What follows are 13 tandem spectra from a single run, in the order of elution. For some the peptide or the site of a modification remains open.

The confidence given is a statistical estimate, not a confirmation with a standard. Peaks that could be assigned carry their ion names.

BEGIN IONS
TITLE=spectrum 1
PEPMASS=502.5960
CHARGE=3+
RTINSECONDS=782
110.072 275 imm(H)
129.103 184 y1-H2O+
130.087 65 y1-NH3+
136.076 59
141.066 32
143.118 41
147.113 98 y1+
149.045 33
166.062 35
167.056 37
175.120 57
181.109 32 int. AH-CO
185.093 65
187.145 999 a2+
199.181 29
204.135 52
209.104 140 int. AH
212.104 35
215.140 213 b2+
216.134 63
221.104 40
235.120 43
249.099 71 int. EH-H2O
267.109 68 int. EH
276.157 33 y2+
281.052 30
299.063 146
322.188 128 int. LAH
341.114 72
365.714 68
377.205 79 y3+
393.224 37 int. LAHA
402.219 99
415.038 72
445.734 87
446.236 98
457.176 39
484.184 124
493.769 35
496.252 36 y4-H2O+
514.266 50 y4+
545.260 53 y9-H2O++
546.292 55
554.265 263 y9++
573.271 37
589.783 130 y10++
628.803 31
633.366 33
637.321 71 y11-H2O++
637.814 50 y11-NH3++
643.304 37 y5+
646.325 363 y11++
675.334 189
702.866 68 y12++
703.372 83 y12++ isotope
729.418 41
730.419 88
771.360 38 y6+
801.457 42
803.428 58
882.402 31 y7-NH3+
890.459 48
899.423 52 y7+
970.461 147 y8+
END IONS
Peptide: TLLAHAQQEHTEK (confident)
Calculated mass: 1504.7634 Da; Intensity explained: 65%; Protein match: Coiled-coil domain-containing protein 6 (NEZAVI_LOCUS1113, A0A9P0E7E7); Position in protein: 244-256
Looks chimeric with: LSKEEIER, charge 2, m/z 502.28; its peaks: y1+ 175.120, y4+ 546.292, y5+ 675.334, y6+ 803.428, y7+ 890.459

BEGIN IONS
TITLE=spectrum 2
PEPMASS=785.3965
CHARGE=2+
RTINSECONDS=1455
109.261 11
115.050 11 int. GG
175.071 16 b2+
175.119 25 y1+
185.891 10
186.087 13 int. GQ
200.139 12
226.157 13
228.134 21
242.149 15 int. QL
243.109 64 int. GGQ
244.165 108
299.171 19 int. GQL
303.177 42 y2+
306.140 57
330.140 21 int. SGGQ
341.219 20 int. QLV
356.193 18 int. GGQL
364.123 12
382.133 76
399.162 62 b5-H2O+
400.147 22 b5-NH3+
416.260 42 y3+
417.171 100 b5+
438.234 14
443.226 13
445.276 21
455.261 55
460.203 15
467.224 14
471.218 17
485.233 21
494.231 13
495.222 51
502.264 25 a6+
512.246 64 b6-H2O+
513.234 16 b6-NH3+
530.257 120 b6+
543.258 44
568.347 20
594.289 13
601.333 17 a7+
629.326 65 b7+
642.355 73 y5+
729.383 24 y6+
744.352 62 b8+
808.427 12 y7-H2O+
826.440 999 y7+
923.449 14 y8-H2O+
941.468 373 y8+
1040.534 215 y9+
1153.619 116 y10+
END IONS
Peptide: SSGGQLVDPSPEIQR (confident)
Calculated mass: 1568.7794 Da; Intensity explained: 81%; Protein match: ATP synthase-coupling factor 6, mitochondrial (NEZAVI_LOCUS5691, A0A9P0H4R8); Position in protein: 52-66

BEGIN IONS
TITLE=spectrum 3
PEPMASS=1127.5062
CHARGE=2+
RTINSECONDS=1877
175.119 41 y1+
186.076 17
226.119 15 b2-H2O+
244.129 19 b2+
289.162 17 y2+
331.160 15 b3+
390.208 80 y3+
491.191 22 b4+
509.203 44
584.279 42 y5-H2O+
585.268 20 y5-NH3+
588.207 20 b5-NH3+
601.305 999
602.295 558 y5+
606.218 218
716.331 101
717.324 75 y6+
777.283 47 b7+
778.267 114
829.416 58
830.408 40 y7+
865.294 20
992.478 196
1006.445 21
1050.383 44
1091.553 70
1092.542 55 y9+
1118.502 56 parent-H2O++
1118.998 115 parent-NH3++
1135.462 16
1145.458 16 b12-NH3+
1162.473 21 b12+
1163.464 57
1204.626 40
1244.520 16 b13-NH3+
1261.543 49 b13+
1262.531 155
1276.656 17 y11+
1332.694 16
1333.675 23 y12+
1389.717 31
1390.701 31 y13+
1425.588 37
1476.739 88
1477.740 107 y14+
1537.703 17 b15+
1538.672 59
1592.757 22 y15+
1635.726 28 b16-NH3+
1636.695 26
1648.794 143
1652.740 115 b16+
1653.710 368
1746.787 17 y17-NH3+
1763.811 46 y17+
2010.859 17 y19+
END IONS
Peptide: KDSC[Carbamidomethyl]NGDSGGALVYLDPDTNR (confident)
Calculated mass: 2252.9968 Da; Intensity explained: 38%

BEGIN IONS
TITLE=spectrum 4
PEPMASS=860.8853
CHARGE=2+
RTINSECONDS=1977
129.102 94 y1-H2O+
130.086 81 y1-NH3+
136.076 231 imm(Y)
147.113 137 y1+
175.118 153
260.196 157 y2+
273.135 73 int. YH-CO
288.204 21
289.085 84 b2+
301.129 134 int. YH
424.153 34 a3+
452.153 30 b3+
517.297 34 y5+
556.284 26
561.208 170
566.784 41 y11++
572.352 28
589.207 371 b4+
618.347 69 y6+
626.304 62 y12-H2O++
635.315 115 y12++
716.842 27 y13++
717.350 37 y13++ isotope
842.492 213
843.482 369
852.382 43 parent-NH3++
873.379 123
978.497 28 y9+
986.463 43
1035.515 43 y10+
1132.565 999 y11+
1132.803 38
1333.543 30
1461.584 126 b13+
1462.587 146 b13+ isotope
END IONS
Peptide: [Acetyl]-MDYHPGSC[Carbamidomethyl]ITAGEIK (confident)
Calculated mass: 1719.7596 Da; Intensity explained: 72%; Protein match: NADP-dependent oxidoreductase domain-containing protein (NEZAVI_LOCUS3192, A0A9P0EC15); Position in protein: 1-15

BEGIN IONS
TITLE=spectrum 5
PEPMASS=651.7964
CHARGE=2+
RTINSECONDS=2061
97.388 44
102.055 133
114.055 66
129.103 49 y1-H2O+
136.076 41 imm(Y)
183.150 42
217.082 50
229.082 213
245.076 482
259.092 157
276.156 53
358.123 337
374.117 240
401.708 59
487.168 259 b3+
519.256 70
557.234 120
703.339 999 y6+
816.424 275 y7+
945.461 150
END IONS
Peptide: YC[Carbamidomethyl]YIC[Carbamidomethyl]PDIAK (tentative)

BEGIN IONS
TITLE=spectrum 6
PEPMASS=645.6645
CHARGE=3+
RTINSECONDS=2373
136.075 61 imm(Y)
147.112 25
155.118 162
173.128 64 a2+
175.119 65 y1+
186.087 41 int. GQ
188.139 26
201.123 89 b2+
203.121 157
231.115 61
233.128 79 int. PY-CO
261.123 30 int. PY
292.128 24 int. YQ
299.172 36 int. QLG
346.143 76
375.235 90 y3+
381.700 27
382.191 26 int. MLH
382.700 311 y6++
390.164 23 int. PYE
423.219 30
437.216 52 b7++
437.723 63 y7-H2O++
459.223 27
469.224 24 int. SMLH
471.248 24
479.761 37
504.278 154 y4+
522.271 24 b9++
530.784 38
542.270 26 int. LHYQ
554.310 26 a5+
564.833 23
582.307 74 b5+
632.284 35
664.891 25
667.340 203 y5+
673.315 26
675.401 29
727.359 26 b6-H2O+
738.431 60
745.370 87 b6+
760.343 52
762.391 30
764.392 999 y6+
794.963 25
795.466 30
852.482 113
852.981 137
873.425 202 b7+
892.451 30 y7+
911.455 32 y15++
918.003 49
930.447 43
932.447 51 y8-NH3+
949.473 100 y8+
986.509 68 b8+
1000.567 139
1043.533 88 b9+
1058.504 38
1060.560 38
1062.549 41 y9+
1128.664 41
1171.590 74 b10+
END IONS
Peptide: LSMLHYQLGQPYESLR (confident)
Calculated mass: 1933.9720 Da; Intensity explained: 68%; Protein match: J domain-containing protein (NEZAVI_LOCUS12005, A0A9P0HIW6); Position in protein: 223-238
Looks chimeric with: VMDLFTVKPIDAESIKK, charge 3, m/z 645.36; its peaks: y1+ 147.112, b2+ 231.115, b3+ 346.143, b4+ 459.223, y6+ 675.401, y9+ 1000.567, y10+ 1128.664

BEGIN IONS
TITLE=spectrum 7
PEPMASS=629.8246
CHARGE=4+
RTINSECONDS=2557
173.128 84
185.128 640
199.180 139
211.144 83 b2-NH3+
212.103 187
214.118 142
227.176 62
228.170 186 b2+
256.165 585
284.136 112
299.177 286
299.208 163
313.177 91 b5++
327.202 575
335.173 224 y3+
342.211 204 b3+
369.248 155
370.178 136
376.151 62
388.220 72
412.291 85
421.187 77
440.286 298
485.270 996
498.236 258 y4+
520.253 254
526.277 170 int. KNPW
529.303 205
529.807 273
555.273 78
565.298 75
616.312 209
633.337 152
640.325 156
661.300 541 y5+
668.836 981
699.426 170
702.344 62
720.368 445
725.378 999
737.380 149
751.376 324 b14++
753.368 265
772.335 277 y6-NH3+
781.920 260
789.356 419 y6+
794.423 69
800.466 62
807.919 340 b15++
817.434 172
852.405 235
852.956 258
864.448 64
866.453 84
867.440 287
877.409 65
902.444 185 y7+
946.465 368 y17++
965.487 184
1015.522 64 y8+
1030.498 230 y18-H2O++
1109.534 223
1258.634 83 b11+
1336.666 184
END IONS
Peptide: VKNPWPNVDAHSGVLLQYYGMK (fairly confident)
Calculated mass: 2515.2682 Da; Intensity explained: 26%; Protein match: Citrate synthase (NEZAVI_LOCUS5945, A0A9P0H5E6); Position in protein: 448-469
Looks chimeric with: ETYFSIVMDR, charge 2, m/z 630.80; its peaks: y3+ 421.187, y4+ 520.253, y5+ 633.337, y6+ 720.368, y7+ 867.440

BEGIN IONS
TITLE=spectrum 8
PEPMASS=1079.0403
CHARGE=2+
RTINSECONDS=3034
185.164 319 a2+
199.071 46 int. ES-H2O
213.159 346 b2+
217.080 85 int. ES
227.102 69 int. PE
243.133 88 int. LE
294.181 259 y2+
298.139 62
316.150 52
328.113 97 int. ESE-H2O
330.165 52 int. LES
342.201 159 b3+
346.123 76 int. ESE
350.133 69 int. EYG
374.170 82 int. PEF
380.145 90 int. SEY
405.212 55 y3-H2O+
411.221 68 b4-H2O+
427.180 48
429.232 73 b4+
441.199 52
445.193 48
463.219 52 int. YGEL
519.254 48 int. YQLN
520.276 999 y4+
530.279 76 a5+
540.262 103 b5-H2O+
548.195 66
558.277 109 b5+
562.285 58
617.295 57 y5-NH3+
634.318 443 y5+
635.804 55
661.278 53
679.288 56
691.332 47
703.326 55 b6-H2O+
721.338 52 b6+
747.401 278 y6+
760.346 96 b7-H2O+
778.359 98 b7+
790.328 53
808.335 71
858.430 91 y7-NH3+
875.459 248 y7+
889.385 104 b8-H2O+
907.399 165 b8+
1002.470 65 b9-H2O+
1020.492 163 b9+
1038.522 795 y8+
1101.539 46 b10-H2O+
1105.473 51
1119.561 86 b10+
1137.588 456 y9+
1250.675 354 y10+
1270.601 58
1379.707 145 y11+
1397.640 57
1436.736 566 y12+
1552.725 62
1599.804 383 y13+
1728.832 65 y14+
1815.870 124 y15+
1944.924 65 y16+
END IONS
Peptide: VLESEYGELVYQLNPEFK (confident)
Calculated mass: 2156.0678 Da; Intensity explained: 90%; Protein match: Asparagine--tRNA ligase, cytoplasmic (NEZAVI_LOCUS14641, A0A9P0HSB9); Position in protein: 373-390

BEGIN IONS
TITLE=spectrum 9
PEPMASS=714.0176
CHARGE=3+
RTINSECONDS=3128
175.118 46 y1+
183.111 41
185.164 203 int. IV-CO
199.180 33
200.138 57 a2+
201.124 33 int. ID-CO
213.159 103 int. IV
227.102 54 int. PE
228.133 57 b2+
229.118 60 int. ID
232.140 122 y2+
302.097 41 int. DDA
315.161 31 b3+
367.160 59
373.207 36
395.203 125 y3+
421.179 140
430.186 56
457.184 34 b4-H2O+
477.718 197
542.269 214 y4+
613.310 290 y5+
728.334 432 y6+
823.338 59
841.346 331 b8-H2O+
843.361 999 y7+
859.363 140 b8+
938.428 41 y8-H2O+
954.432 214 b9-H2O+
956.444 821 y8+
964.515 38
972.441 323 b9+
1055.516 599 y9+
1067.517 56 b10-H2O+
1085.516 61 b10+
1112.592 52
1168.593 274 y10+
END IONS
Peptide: QVSC[Carbamidomethyl]PEGTIIVIDDAFYGR (confident)
Calculated mass: 2139.0307 Da; Intensity explained: 89%; Protein match: SUEL-type lectin domain-containing protein (NEZAVI_LOCUS14677, A0A9P0HS40); Position in protein: 130-148

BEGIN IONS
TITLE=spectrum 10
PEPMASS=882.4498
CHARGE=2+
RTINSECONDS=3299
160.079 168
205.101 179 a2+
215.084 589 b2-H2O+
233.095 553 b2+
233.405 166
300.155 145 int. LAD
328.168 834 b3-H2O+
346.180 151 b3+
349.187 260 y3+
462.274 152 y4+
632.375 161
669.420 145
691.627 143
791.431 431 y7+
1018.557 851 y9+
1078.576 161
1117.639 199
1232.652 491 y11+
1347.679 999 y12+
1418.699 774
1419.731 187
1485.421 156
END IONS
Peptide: MTLADDVNLSELIMAK (confident)
Calculated mass: 1762.8845 Da; Intensity explained: 71%; Protein match: AAA+ ATPase domain-containing protein (NEZAVI_LOCUS7796, A0A9P0H9W6); Position in protein: 372-387

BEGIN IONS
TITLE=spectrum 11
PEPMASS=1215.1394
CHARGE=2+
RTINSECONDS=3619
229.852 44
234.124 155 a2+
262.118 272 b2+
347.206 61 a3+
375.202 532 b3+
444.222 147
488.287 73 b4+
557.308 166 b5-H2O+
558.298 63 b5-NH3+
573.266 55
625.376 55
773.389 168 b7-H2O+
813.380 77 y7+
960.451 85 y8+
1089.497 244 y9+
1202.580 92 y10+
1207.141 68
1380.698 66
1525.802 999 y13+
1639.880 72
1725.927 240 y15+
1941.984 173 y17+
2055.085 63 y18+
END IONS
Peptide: NFILSESLPLLIEFNHESAQK (fairly confident)
Calculated mass: 2428.2638 Da; Intensity explained: 87%; Protein match: Protein disulfide-isomerase (NEZAVI_LOCUS9495, A0A9P0HDX3); Position in protein: 228-248

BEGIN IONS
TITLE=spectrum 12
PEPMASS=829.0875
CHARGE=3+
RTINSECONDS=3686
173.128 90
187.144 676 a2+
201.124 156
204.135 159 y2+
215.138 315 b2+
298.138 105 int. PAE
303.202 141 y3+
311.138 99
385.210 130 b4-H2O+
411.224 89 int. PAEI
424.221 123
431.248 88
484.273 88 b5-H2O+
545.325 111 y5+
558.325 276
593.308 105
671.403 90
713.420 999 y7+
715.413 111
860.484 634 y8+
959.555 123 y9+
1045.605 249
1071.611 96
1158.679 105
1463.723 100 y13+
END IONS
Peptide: TLTSVYDEILEDM[Oxidation]VFPAEIVGK (fairly confident)
Calculated mass: 2484.2346 Da; Intensity explained: 70%; Protein match: 40S ribosomal protein S7 (NEZAVI_LOCUS4022, A0A9P0H0Z7); Position in protein: 119-140
Looks chimeric with: LDLSALNFIIPVAGSK, charge 2, m/z 829.48; its peaks: y6+ 558.325, y7+ 671.403, y10+ 1045.605, y11+ 1158.679

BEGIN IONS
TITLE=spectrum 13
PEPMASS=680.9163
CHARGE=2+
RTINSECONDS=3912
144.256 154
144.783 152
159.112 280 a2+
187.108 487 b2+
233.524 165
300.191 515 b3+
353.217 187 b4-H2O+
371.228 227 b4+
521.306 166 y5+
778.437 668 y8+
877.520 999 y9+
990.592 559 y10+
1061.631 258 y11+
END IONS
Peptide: SVLALVSAVAGFVK (fairly confident)
Calculated mass: 1359.8126 Da; Intensity explained: 90%; Protein match: Innexin (inx, A0A9P0EHY4); Position in protein: 2-15

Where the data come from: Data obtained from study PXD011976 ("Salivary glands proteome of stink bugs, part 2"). The sample comes from Nezara viridula. Cleaved with trypsin. MS/MS acquired on Q Exactive Plus.